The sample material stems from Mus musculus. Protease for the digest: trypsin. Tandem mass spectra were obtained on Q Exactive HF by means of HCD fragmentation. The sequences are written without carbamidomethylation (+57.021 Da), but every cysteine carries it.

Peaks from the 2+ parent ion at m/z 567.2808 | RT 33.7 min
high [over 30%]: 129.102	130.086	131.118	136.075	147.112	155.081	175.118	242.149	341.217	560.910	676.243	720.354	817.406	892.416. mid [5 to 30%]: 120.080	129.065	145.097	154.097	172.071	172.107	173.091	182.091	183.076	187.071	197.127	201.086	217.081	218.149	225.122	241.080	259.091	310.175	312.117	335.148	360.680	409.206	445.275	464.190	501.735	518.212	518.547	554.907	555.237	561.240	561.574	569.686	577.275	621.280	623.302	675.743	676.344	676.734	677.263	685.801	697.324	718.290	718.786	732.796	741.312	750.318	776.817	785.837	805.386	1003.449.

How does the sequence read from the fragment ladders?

From precursor m/z 567.2808 and charge 2+, the neutral mass comes to 1132.547 Da.

From the C-terminus, the y series, with water plus one proton (19.018) as its origin:
y1 175.118: +156.100 = R
y2 335.148: +160.030 = C(+57.02)
y3 464.190: +129.042 = E
y4 577.275: +113.085 = L/I
y5 676.344: +99.069 = V
y6 805.386: +129.042 = E
y7 892.416: +87.030 = S
How far from the last y ion to MH+? 241.14 = a gap (could be L/I + Q, in either order)

These steps get as far as <gap 241.14>SEVLECR, leaving the gaps open. I and L are not distinguished.

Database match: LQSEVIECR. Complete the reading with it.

241.14 Da is LQ, whose residues add up to 241.143.
The peptide's calculated mass is 1132.555 Da.

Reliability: 0.99
Matched peaks: y7+ 892.416, b2+ 242.149, y1+ 175.118, b2-NH3+ 225.122, y4+ 577.275, y5+ 676.344, y2+ 335.148, y8-NH3+ 1003.449, y3+ 464.190, y6+ 805.386, y8-H2O++ 501.735